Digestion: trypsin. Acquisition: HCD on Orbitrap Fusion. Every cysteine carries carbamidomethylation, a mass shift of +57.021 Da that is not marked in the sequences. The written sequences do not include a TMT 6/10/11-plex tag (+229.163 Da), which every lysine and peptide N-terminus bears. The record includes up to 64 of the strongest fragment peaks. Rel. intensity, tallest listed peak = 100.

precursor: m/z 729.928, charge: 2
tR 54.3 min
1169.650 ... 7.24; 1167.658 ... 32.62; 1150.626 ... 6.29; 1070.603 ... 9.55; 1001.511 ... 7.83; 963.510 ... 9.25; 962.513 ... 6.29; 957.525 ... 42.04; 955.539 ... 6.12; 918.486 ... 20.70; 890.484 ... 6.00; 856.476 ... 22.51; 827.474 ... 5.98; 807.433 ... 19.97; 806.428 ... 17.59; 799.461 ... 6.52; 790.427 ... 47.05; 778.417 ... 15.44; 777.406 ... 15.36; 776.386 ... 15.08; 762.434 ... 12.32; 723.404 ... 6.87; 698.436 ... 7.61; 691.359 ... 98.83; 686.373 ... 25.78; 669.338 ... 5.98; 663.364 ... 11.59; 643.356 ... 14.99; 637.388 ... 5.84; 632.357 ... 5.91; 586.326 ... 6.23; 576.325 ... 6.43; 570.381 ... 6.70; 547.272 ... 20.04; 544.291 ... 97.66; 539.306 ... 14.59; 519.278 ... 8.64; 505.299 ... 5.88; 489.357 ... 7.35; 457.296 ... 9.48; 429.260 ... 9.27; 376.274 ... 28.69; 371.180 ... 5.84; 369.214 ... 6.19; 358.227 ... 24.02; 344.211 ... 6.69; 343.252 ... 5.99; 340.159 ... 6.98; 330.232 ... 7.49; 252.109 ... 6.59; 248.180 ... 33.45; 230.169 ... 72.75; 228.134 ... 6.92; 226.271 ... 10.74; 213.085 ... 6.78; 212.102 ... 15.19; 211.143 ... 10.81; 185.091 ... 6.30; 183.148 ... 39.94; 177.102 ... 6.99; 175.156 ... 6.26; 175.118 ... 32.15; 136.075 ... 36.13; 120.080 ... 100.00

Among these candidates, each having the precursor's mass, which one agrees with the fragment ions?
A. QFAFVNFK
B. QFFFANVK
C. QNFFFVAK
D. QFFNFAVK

Answer: A

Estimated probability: 95%
Identified fragments: 120.080 -> F immonium, 230.169 -> cleaved tag, 330.232 -> a1, 358.227 -> b1, 376.274 -> y1, 505.299 -> b2, 576.325 -> b3, 637.388 -> y3, 723.404 -> b4, 918.486 -> b6-H2O